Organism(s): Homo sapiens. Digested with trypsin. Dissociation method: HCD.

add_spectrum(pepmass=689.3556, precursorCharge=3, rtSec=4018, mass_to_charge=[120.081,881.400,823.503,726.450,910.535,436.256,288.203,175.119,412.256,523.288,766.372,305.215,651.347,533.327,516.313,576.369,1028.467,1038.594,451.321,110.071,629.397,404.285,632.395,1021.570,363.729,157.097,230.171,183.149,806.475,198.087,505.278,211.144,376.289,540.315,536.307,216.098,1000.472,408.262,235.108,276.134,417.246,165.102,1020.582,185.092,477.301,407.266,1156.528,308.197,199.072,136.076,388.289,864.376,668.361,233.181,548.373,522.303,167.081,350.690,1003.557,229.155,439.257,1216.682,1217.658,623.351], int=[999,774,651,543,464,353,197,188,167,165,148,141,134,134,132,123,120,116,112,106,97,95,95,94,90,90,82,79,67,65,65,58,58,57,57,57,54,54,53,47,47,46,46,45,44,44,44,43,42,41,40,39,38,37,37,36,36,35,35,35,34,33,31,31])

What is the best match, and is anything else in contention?
[TMTpro]-MSQDDFQSPPIVELR (confidence 99%)

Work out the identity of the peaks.
120.081 imm. F
157.097 SP-CO internal
167.081 SP-H2O internal
175.119 y1
183.149 PI-CO internal
185.092 SP internal
198.087 SQ-H2O internal
211.144 PI internal
216.098 SQ internal
276.134 FQ internal
288.203 y2
305.215 tag ion
308.197 PPI internal
363.729 y6++
407.266 PPIV internal
408.262 a1
412.256 y7++
417.246 y3
436.256 b1
439.257 PIVE internal
505.278 b2-H2O
516.313 y4
523.288 b2
536.307 PPIVE internal
623.351 a3
629.397 y5
651.347 b3
726.450 y6
766.372 b4
806.475 y7-NH3
823.503 y7
864.376 b5-NH3
881.400 b5
910.535 y8
1000.472 a6
1020.582 y9-H2O
1021.570 y9-NH3
1028.467 b6
1038.594 y9
1156.528 b7

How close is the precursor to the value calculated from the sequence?
m/z calculated: 689.3564. Resulting error: -1.2 ppm.